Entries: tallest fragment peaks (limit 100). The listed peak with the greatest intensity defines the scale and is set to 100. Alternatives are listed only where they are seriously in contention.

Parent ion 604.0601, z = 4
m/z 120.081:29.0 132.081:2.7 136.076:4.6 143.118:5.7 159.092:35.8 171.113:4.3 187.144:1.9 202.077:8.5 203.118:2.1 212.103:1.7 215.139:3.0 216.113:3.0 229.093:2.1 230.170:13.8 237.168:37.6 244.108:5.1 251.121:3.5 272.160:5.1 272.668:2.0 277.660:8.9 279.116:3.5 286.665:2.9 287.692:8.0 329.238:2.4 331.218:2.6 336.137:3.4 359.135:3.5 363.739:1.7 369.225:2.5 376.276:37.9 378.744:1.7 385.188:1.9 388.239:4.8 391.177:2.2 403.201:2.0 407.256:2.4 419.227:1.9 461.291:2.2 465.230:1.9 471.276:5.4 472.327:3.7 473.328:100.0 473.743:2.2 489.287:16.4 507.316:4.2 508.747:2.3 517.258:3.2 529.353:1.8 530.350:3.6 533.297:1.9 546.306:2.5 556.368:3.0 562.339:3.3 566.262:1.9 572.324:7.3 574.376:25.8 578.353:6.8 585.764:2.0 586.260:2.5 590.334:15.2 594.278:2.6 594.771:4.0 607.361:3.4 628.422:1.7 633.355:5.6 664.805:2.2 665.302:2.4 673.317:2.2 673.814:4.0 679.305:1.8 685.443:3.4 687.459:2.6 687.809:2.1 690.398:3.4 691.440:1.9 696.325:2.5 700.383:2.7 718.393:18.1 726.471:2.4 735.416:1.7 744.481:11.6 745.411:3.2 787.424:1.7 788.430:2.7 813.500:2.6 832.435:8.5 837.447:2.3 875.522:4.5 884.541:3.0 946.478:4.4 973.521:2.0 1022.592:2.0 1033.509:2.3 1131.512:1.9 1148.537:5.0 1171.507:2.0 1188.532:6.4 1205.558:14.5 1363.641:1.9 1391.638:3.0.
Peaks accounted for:
376.276,y1 +K(tmt)
473.328,y2 +P
237.168,y2++
574.376,y3 +T
287.692,y3++
687.459,y4 +I
744.481,y5 +G
875.522,y6 +M
1022.592,y7 +F
633.355,y9++ +GW
331.218,b1 +(tmt)-T
388.239,b2 +G
489.287,b3 +T
590.334,b4 +T
718.393,b5 +Q
832.435,b6 +N
946.478,b7 +N
1033.509,b8 +S
1148.537,b9 +D
1205.558,b10 +G
1391.638,b11 +W
556.368,y3-H2O
726.471,y5-H2O
363.739,y5-H2O++
471.276,b3-H2O
572.324,b4-H2O
700.383,b5-H2O
1131.512,b9-NH3
1188.532,b10-NH3
461.291,a3
562.339,a4
690.398,a5
1363.641,a11
143.118,internal GI-CO
171.113,internal GI
187.144,internal IT-CO
215.139,internal IT
216.113,internal GW-CO
229.093,internal NN
244.108,internal GW
251.121,internal FM-CO
272.160,internal GIT
279.116,internal FM
336.137,internal FMG
359.135,internal DGW
391.177,internal GWF
403.201,internal MGIT
120.081,immonium F
159.092,immonium W
230.170,whole tag
Ranked matches:
  (tmt)-TGTTQNNSDGWFMGITPK(tmt) - confident
Precursor error: -1.5 ppm; Matched intensity: 78%; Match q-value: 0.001; Residues the ladder does not order: none

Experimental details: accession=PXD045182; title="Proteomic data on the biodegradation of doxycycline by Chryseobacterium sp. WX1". Organism of origin: Chryseobacterium sp. P567. Sample conditions: strain: WX1; material: cells; time: 24 h; medium: doxycycline degradation medium. Proteins were proteolysed with trypsin. Run on Orbitrap Exploris 480, fragmented with HCD.